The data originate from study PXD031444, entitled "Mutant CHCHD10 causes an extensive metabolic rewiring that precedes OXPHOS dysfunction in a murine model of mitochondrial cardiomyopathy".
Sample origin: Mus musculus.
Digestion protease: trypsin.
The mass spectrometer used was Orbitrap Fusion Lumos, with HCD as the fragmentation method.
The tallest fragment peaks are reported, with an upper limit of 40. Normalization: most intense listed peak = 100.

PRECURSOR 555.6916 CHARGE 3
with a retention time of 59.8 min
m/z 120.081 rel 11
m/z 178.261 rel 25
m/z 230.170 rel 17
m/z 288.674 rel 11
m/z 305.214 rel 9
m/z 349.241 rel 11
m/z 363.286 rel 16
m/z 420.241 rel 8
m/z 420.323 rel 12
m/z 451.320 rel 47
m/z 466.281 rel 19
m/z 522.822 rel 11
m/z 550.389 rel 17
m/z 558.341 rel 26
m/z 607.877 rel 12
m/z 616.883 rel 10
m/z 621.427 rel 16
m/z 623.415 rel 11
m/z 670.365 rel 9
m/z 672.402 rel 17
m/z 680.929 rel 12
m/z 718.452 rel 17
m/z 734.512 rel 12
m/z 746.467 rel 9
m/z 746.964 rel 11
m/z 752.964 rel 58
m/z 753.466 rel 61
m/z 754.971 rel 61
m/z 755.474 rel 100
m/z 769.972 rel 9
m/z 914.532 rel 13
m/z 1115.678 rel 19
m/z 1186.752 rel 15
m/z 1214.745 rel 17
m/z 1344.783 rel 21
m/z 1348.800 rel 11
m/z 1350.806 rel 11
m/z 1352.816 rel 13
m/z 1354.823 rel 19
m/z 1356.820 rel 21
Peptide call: (+304.21)-DRIIELAVK(+304.21) - almost certain
Modified residues: a TMTpro tag on the N-terminus and a TMTpro tag on K9
Calculated monoisotopic mass: 1664.0482 Da
Precursor error: +2.9 ppm
Share of listed intensity explained: 34%
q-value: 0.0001
Species: Mus musculus
Fragment ions: 288.674 -> b2^2, 305.214 -> intact tag, 420.241 -> b1, 451.320 -> y1, 466.281 -> b5^2, 522.822 -> b6^2, 550.389 -> y2, 558.341 -> b7^2, 607.877 -> b8^2, 621.427 -> y3, 623.415 -> y8^2, 672.402 -> b3-NH3, 734.512 -> y4, 914.532 -> b5-NH3, 1115.678 -> b7, 1186.752 -> a8, 1214.745 -> b8